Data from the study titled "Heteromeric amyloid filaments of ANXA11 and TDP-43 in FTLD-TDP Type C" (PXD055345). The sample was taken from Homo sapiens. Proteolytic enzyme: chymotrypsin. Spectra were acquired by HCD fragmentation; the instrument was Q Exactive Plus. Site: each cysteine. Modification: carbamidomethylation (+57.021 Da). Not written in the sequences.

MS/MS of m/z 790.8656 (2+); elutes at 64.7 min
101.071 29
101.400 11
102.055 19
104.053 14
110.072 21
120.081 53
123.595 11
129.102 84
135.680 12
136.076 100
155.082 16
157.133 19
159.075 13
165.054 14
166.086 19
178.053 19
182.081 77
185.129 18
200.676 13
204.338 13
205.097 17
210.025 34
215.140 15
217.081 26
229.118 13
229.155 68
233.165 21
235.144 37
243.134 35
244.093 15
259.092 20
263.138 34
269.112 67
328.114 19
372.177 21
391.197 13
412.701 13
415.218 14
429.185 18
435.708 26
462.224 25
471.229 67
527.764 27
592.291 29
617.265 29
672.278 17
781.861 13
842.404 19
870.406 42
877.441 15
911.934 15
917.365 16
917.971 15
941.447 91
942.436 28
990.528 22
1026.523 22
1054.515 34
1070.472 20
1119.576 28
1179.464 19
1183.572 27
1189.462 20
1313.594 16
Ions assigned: {"imm(E)": 102.055, "imm(M)": 104.053, "imm(Y)": 136.076, "y1": 182.081, "y2": 269.112, "int. LEE": 372.177, "b8++": 435.708, "b9-H2O++": 462.224, "b9++": 471.229, "b10++": 527.764, "b11++": 592.291, "b5": 617.265, "p-H2O++": 781.861, "b8": 870.406, "b9": 941.447, "b10-CH4SO": 990.528, "b10": 1054.515, "b11-CH4SO": 1119.576, "b11": 1183.572}
Possible sequences:
1. TRM[Oxidation]PDGPVALEESY: very high, 99%
PTMs: oxidation on M3
Elemental formula: C67H105N17O25S
Monoisotopic mass: 1579.7188 Da
Mass error: -1.4 ppm
Backbone bonds with an ion: 7 of 13
From protein: Cytoplasmic dynein 1 heavy chain 1 (DYNC1H1, Q14204)
Observed mass: 1579.717 Da
Residues whose order the peaks leave open: T1-D5, G6-V8